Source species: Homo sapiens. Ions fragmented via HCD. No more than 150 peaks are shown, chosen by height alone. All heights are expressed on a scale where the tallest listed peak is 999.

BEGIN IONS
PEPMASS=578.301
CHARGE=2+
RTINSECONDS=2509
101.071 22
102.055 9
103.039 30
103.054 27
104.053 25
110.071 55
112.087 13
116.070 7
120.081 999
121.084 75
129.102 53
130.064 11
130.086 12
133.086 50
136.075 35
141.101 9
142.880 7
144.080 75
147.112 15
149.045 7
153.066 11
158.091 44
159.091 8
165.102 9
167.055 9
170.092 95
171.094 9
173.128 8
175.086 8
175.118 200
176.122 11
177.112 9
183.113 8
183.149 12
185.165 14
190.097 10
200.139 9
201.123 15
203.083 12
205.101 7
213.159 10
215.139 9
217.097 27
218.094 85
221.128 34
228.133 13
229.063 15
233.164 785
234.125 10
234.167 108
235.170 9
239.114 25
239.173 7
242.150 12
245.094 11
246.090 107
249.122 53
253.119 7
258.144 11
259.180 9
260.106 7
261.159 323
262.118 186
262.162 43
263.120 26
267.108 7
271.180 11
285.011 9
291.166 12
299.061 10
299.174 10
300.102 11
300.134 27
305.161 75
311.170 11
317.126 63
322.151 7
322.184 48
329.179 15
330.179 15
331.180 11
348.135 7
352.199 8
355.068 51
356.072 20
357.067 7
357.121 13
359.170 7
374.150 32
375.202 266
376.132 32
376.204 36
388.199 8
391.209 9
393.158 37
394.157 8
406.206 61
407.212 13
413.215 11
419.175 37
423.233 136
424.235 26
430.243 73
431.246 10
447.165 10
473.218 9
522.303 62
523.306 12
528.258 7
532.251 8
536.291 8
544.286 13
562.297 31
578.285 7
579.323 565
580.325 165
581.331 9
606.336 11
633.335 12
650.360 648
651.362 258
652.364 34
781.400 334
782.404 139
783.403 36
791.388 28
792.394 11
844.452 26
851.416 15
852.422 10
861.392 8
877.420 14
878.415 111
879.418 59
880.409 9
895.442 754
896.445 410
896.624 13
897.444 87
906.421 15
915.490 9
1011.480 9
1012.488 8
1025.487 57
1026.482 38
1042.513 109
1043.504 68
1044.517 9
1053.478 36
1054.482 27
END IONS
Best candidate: LFNMAGVTFR
ID confidence: very strong, 99%
Close rivals: n/a
Explained intensity: 76%
Bond coverage: 8 of 9
From protein: Deoxycytidylate deaminase (DCTD, P32321)
Protein's organism: Homo sapiens
Stretches of unproven order: A5-G6
Marked peaks: 104.053 is immonium M, 112.087 is immonium R-NH3, 120.081 is immonium F, 121.084 is immonium F M+1, 158.091 is y1-NH3, 173.128 is int. VT-CO, 175.118 is y1, 176.122 is y1 M+1, 183.113 is int. VT-H2O, 201.123 is int. VT, 203.083 is int. MA, 218.094 is int. NM-CO, 221.128 is int. TF-CO, 228.133 is int. AGV, 233.164 is a2, 234.125 is int. FN-CO, 234.167 is a2 M+1, 235.170 is a2 M+2, 246.090 is int. NM, 249.122 is int. TF, 258.144 is int. GVT, 260.106 is int. MAG, 261.159 is b2, 262.118 is int. FN, 262.162 is b2 M+1, 263.120 is int. FN M+1, 305.161 is y2-NH3, 317.126 is int. NMA, 322.184 is y2, 329.179 is int. AGVT, 374.150 is int. NMAG, 375.202 is b3, 376.204 is b3 M+1, 393.158 is int. FNM, 406.206 is y3-NH3, 407.212 is y3-NH3 M+1, 423.233 is y3, 424.235 is y3 M+1, 522.303 is y4, 523.306 is y4 M+1, 562.297 is y5-NH3, 633.335 is y6-NH3, 650.360 is y6, 651.362 is y6 M+1, 652.364 is y6 M+2, 781.400 is y7, 782.404 is y7 M+1, 783.403 is y7 M+2, 878.415 is y8-NH3, 879.418 is y8-NH3 M+1, 895.442 is y8, 896.445 is y8 M+1, 897.444 is y8 M+2, 1025.487 is y9-NH3, 1026.482 is y9-NH3 M+1, 1042.513 is y9